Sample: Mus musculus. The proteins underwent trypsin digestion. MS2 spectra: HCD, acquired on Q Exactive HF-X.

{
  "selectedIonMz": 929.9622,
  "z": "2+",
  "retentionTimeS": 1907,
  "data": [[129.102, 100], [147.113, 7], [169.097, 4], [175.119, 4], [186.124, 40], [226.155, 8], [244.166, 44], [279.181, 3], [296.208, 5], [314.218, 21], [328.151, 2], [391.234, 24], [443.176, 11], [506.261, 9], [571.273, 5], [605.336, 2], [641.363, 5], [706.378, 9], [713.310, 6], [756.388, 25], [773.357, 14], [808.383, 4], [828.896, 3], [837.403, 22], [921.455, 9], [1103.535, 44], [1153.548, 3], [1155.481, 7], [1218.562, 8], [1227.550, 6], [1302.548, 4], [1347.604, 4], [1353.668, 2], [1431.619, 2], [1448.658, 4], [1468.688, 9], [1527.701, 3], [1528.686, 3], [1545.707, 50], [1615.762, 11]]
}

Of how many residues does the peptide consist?
17 residues.

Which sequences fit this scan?
GKKPTEDPANDTVDFPK
Confidence in the match: secure, 99%

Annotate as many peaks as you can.
y1 147.113 | y2 244.166 | y3 391.234 | y4 506.261 | y6 706.378 | y10 1103.535 | y11 1218.562 | y12 1347.604 | y13 1448.658 | y14 1545.707 | y14^2 773.357 | y15^2 837.403 | b2 186.124 | b3 314.218 | b6 641.363 | b7 756.388 | b11 1153.548 | b13 1353.668 | b14 1468.688 | b15 1615.762 | b15^2 808.383 | y1-H2O 129.102 | y2-H2O 226.155 | y13-NH3 1431.619 | y14-H2O 1527.701 | y14-NH3 1528.686 | y15-NH3^2 828.896 | b2-NH3 169.097 | b3-H2O 296.208 | precursor-NH3^2 921.455 | int. PTE 328.151 | int. PTED 443.176

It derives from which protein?
Catenin delta-1 (Ctnnd1, P30999), residues 632 to 648; it is shared, with other genes numbering 1.

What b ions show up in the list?
b2, b3, b6, b7, b11, b13, b14 and b15.